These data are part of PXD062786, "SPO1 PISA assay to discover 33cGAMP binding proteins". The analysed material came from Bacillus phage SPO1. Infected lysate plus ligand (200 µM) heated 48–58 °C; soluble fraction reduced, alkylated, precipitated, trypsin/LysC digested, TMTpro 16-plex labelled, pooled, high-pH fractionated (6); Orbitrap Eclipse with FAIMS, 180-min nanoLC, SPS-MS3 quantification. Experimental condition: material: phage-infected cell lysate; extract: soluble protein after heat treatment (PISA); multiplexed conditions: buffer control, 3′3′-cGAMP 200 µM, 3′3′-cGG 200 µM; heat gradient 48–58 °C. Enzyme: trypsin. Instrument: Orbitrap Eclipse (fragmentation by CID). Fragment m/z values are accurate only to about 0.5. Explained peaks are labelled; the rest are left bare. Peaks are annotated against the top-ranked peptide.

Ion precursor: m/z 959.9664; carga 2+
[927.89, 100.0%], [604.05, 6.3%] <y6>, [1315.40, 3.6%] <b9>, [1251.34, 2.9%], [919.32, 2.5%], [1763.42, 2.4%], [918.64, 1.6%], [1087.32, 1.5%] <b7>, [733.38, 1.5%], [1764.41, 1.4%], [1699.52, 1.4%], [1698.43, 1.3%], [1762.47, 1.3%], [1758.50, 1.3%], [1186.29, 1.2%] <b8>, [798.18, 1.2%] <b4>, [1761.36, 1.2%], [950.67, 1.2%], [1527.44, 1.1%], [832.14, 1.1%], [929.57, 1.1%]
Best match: [+304.2071]-SYNEM[+15.9949]AAVEGPGAFR
Estimated probability: 0.90
Molecular formula: C77[13C]7H128N20[15N]2O27S
Calculated monoisotopic mass: 1917.9216 Da
Error: -1.7 ppm
Observed mass: 1917.918 Da
Order taken from the database: S1-E4, M5-A7, G10-R15